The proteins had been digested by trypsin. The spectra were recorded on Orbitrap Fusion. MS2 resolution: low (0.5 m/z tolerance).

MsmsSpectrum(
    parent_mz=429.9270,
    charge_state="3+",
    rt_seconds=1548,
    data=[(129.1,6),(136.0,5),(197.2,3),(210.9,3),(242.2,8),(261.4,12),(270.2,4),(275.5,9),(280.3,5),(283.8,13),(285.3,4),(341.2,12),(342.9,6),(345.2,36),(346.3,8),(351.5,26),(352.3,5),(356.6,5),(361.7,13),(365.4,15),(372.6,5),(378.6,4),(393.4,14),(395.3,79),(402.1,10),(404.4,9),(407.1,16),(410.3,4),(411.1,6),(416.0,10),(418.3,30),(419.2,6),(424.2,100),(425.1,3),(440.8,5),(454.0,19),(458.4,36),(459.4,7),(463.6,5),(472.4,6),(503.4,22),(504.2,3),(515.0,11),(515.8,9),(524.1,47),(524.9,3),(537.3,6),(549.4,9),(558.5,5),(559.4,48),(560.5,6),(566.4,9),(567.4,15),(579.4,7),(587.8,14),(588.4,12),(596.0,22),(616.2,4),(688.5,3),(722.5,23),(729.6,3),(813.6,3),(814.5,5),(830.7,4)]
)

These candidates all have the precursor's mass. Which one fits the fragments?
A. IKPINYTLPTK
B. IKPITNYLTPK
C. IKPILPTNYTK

Candidate A. Matched fragment ions of the b and y series: 17 for A, 9 for B and 7 for C.

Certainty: 0.99
Annotation: parent-18^3 (424.2), y5 (559.4), y9^2 (524.1), y3 (345.2), y4 (458.4), y6 (722.5), b6^2 (365.4), y10^2 (587.8), b5^2 (283.8), y6^2 (361.7), y9-18^2 (515.0), b7^2 (416.0), b5 (566.4), b2 (242.2), y4 M+1 (459.4), y1-18 (129.1), b8^2 (472.4), y5 M+1 (560.5), Y immonium (136.0), y5^2 (280.3), b7 (830.7), b6 (729.6)